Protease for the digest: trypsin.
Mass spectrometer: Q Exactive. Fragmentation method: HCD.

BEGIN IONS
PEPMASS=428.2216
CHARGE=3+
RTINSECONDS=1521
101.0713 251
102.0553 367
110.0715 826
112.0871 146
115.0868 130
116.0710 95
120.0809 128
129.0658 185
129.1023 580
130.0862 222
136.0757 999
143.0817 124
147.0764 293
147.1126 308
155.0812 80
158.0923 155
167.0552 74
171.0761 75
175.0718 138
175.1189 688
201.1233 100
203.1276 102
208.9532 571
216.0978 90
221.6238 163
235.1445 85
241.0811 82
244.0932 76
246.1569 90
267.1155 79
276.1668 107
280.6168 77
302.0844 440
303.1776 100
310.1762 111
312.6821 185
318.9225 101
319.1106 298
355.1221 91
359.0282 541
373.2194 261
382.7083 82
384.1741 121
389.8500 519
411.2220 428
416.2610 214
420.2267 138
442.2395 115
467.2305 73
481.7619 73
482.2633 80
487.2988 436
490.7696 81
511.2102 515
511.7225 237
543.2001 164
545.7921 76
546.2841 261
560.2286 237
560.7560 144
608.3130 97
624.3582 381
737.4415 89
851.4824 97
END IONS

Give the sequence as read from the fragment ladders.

From precursor m/z 428.2216 and charge 3+, the neutral mass comes to 1281.643 Da.

y series, reading in from the C-terminus, initial value water plus a proton (19.018):
y1 175.1189: +156.1011 = R
y2 303.1776: +128.0587 = Q
y3 416.2610: +113.0834 = L/I
y4 487.2988: +71.0378 = A
y5 624.3582: +137.0594 = H
y6 737.4415: +113.0833 = L/I
y7 851.4824: +114.0409 = N
Subtract the last y ion from the whole peptide (MH+): 431.17 = unidentified residues

So far the sequence reads [431.17 Da]NLHALQR, with masses in place of the unread parts. L = Leu or Ile.

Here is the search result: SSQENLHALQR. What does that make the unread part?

SSQE accounts for the 431.17 gap (calc. 431.165).
Calculated mass 1281.643 Da; observed 1281.643 Da.

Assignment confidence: 0.99
Peak annotations:
m/z 101.0713: immonium Q
m/z 102.0553: immonium E
m/z 110.0715: immonium H
m/z 112.0871: immonium R-17
m/z 147.0764: a(2)
m/z 158.0923: y(1)-17
m/z 175.0718: b(2)
m/z 175.1189: y(1)
m/z 303.1776: y(2)
m/z 312.6821: y(5)^2+
m/z 416.2610: y(3)
m/z 481.7619: y(8)-18^2+
m/z 482.2633: y(8)-18^2+ 13C
m/z 487.2988: y(4)
m/z 490.7696: y(8)^2+
m/z 545.7921: y(9)-18^2+
m/z 546.2841: y(9)-17^2+
m/z 624.3582: y(5)
m/z 737.4415: y(6)
m/z 851.4824: y(7)